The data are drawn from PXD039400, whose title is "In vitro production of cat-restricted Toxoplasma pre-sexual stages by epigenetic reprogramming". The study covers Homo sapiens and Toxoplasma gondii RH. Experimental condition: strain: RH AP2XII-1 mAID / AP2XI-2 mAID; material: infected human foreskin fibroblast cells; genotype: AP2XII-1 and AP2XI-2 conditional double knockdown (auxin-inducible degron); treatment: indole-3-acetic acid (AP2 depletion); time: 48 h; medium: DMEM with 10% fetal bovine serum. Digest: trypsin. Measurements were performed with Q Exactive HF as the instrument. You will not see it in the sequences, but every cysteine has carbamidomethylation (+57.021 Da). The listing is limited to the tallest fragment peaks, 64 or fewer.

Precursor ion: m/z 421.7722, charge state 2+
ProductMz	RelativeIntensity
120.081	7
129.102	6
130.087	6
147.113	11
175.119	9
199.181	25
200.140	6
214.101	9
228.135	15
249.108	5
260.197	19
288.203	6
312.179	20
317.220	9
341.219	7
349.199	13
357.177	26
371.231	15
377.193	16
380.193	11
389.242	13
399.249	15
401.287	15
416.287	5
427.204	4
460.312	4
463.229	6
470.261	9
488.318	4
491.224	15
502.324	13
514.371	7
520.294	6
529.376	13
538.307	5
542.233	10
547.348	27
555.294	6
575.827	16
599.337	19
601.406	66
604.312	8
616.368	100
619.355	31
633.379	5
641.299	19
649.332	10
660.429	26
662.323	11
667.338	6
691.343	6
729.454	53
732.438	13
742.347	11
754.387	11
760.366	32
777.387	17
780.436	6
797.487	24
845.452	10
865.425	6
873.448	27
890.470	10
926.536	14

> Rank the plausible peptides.
LINIELK (almost certain, 98%)

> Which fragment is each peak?
129.102 [y1-H2O+], 130.087 [y1-NH3+], 147.113 [y1+], 199.181 [a2+], 260.197 [y2+], 341.219 [b3+], 357.177 [internal NIE], 371.231 [y3-H2O+], 389.242 [y3+], 470.261 [internal INIE], 502.324 [y4+], 599.337 [y5-NH3+], 616.368 [y5+], 729.454 [y6+]

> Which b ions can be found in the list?
b3.

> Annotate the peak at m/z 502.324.
That's y4+ at m/z 502.324, in other words the last 4 residues (IELK), charge 1+.

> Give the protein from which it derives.
60S ribosomal protein L7a (BN1205_073140, B9PKF7, Toxoplasma gondii), residues 262 to 268 (not unique: other genes encoding it, 1).